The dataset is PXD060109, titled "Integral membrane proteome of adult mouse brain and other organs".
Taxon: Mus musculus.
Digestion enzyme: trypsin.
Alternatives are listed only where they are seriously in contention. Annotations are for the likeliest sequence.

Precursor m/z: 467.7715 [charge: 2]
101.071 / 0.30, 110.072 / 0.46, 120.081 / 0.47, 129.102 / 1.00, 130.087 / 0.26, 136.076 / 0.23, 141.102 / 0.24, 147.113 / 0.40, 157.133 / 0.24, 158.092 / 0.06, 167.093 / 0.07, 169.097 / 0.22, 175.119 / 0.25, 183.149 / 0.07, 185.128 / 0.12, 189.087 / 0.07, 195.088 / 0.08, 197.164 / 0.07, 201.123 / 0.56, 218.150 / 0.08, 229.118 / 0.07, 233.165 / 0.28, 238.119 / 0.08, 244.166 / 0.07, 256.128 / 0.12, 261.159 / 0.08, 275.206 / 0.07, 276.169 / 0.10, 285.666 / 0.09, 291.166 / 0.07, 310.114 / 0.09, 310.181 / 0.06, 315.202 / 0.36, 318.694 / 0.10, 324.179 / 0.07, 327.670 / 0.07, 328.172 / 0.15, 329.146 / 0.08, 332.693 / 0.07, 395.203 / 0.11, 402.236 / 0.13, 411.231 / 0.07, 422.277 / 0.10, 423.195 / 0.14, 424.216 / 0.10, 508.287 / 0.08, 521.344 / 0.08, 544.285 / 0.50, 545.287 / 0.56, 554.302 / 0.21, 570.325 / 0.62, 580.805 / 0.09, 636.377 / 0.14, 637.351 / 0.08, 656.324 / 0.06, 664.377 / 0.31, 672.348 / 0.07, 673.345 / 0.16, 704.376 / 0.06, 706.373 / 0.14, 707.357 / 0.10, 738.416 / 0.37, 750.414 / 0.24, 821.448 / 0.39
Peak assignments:
m/z 147.113: y1
m/z 275.206: y2
m/z 422.277: y3
m/z 521.344: y4
m/z 636.377: y5
m/z 318.694: y5++
m/z 750.414: y6
m/z 821.448: y7
m/z 411.231: y7++
m/z 185.128: b2
m/z 129.102: y1-H2O
m/z 130.087: y1-NH3
m/z 310.181: y5-NH3++
m/z 157.133: a2
m/z 329.146: int(NDV)
m/z 120.081: immonium F
Match: IANDVFKK 99%
Elemental formula: C43H71N11O12 | Calculated monoisotopic mass: 933.5284 Da | Error: +0.1 ppm | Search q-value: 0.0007 | Protein: Long-chain fatty acid transport protein 4 (Slc27a4, Q91VE0) | Species: Mus musculus
Further peaks fit a co-eluting peptide: KLLDGHPAPASPAK, charge 3, m/z 467.93; its peaks: y2 218.150, y3 315.202, y4 402.236, y6 570.325, b6 664.377, y8 738.416